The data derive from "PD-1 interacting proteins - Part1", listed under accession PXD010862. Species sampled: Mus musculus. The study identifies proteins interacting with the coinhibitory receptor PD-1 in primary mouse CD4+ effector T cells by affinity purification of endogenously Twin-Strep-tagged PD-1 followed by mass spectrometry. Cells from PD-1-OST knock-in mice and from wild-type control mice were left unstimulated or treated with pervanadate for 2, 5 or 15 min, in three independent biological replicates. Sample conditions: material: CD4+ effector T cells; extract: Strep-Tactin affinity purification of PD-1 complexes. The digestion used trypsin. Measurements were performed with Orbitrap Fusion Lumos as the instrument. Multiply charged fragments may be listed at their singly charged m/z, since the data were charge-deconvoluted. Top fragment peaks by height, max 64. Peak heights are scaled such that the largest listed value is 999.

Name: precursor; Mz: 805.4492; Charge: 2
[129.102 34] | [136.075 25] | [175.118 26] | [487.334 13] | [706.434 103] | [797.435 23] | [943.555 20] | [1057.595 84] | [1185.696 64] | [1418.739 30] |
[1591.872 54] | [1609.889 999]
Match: [Gln->pyro-Glu]-QEALKNDLVEALKR
Confidence in the match: 0.90
Also possible: none close
Modified residues: cyclisation to pyroglutamate on the N-terminus
Precursor error: +0.2 ppm
Backbone bonds with an ion: 5 of 13
Observed mass: 1608.884 Da
Order not shown by the fragments: Q1-L4, D7-E10, A11-K13
Fragment annotation: {"1609.89": "precursor", "1057.60": "y9", "1185.70": "y10", "1418.74": "b13-NH3", "175.12": "y1", "943.56": "y8", "487.33": "y4"}